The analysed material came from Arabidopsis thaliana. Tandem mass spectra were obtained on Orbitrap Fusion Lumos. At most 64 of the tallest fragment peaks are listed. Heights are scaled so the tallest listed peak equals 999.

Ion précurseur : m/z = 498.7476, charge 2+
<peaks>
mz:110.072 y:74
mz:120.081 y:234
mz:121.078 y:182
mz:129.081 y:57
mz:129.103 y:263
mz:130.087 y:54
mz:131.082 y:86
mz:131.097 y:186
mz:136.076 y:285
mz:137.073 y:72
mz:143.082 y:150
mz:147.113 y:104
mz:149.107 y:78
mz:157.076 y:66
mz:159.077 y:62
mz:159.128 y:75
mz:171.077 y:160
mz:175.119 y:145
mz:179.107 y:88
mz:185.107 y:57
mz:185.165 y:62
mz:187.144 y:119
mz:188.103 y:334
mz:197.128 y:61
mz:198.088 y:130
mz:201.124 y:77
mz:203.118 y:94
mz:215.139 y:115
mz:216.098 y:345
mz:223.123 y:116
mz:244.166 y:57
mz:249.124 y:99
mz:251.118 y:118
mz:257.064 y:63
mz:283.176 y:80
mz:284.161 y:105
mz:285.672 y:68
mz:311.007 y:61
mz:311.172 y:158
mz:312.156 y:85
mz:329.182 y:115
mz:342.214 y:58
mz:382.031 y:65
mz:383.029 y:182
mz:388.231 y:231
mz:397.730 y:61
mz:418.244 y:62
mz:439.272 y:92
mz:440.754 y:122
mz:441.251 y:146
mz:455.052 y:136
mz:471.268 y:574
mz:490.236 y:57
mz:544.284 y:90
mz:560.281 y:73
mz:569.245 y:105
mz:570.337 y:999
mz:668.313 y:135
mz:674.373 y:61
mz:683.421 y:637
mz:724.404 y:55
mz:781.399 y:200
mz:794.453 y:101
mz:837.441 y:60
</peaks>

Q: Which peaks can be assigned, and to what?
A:
  175.119 y1 +R
  388.231 y4 +GGV
  569.245 y5 +T[Phospho]
  668.313 y6 +V
  781.399 y7 +L
  216.098 b2 +NT
  329.182 b3 +L
  471.268 y5-H3PO4
  570.337 y6-H3PO4
  285.672 y6-H3PO4(2+)
  683.421 y7-H3PO4
  342.214 y7-H3PO4(2+)
  198.088 b2-H2O
  311.172 b3-H2O
  312.156 b3-NH3
  724.404 b8-H3PO4
  188.103 a2
  490.236 precursor-NH3(2+)
  187.144 int TL-CO
  197.128 int TL-H2O
  215.139 int TL

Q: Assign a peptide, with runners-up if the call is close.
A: NTLVT[Phospho]GGVR (0.99)

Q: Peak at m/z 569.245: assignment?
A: m/z 569.245 is y5: the last 5 residues (TGGVR), charge 1+.

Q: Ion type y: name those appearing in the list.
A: y1, y4, y5, y6 and y7.